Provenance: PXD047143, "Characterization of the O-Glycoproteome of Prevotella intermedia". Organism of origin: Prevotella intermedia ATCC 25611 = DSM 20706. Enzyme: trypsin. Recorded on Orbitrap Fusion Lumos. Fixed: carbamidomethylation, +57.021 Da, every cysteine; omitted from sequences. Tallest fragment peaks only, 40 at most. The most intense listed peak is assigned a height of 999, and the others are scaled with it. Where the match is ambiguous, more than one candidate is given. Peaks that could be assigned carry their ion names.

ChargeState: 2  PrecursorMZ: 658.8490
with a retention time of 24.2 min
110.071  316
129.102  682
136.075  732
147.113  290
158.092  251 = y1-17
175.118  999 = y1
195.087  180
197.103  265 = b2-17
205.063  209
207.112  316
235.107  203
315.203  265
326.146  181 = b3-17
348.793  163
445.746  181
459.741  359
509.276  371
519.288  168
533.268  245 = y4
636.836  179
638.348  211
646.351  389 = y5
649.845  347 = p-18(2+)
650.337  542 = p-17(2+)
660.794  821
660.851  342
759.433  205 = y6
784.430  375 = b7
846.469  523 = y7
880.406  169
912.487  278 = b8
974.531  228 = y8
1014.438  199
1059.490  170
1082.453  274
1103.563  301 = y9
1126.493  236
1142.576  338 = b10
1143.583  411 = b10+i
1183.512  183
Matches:
- GREQSLLQTER [very high, 99%]
Modified residues: none | Formula: C53H93N19O20 | Calculated monoisotopic mass: 1315.6844 Da | Explained intensity: 45% | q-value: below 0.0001 | Measured neutral mass: 1315.683 Da | Order not fixed by the main ion series: G1-R2, T9-E10